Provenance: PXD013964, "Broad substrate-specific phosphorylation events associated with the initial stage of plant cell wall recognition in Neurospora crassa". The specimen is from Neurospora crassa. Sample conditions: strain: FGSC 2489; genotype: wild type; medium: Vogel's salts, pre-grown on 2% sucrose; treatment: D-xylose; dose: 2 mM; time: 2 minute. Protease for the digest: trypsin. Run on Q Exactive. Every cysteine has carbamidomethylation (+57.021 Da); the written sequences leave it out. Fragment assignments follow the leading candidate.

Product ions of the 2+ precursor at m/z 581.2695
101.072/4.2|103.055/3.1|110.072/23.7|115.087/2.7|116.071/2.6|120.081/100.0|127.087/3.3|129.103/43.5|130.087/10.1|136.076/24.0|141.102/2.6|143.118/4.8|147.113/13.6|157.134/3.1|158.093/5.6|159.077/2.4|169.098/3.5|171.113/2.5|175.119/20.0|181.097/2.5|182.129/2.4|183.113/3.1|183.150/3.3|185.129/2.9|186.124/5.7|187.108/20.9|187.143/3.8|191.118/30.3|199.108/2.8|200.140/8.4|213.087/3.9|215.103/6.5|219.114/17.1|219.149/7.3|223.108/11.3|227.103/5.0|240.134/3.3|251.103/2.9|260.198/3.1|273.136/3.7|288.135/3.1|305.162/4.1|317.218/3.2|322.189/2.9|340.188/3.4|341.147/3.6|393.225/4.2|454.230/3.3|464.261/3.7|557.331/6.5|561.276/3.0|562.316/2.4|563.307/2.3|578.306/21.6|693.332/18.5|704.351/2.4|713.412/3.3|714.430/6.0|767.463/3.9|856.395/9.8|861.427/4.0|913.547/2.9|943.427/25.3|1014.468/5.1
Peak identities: y1 = 175.119, y2 = 322.189, y3 = 393.225, y4 = 464.261, y5 = 578.306, y6 = 693.332, y7 = 856.395, y8 = 943.427, y9 = 1014.468, b2 = 219.114, y1-17 = 158.093, y2-17 = 305.162, y5-17 = 561.276, b3-18 = 288.135, a2 = 191.118, internal-AS = 159.077, internal-SY-28 = 223.108, internal-SY = 251.103, immonium F = 120.081, immonium Y = 136.076
Best match: FASYDNAAFR (confidence 99%)
Modified residues: none
Molecular formula: C53H72N14O16
Calculated mass: 1160.5251 Da
Error: -0.5 ppm
Share of listed intensity explained: 55%
Backbone bonds with an ion: 9 of 9
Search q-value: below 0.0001
Protein: R3H domain-containing protein (NCU05343, V5IP92)
Organism: Neurospora crassa
Neutral mass: 1160.524 Da